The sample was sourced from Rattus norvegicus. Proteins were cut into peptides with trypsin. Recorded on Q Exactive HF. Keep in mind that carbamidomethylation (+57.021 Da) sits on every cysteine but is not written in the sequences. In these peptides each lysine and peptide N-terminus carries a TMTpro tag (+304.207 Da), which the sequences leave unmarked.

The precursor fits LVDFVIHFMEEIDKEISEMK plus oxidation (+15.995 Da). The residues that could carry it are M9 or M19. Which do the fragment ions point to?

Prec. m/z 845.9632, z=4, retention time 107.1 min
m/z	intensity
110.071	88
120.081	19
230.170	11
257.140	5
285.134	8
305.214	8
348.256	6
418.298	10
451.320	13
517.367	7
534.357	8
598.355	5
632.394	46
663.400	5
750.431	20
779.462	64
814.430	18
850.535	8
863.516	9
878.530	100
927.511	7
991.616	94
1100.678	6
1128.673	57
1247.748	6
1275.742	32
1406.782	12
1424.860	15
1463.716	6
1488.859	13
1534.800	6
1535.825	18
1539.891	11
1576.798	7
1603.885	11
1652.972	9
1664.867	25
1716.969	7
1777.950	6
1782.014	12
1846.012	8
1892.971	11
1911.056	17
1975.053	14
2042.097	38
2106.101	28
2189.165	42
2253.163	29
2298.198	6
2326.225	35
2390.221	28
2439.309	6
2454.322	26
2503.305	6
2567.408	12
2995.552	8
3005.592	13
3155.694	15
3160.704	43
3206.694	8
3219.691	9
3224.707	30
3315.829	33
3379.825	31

Take y4 at 814.430, b11 at 1664.867 and b15 at 2454.322: this evidence fits M19 and not M9. Site: M19. Peptide: LVDFVIHFMEEIDKEISEM[Oxidation]K.

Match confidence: 99%
Annotated peaks: y1 at 451.320 | y2 at 598.355 | y4 at 814.430 | y5 at 927.511 | y7 at 1488.859 | y8 at 1603.885 | y9 at 1716.969 | y10 at 1846.012 | y11 at 1975.053 | y12 at 2106.101 | y13 at 2253.163 | y14 at 2390.221 | y15 at 2503.305 | b1 at 418.298 | b2 at 517.367 | b3 at 632.394 | b4 at 779.462 | b5 at 878.530 | b6 at 991.616 | b7 at 1128.673 | b8 at 1275.742 | b9 at 1406.782 | b10 at 1535.825 | b11 at 1664.867 | b12 at 1777.950 | b13 at 1892.971 | b15 at 2454.322 | b16 at 2567.408 | y2-CH4SO at 534.357 | y3-CH4SO at 663.400 | y4-CH4SO at 750.431 | y5-CH4SO at 863.516 | y7-CH4SO at 1424.860 | y8-CH4SO at 1539.891 | y9-CH4SO at 1652.972 | y10-CH4SO at 1782.014 | y11-CH4SO at 1911.056 | y12-CH4SO at 2042.097 | y13-CH4SO at 2189.165 | y14-CH4SO at 2326.225 | y15-CH4SO at 2439.309 | a5 at 850.535 | a7 at 1100.678 | a8 at 1247.748 | int HF-CO at 257.140 | int HF at 285.134 | imm(H) at 110.071 | imm(F) at 120.081 | intact tag at 305.214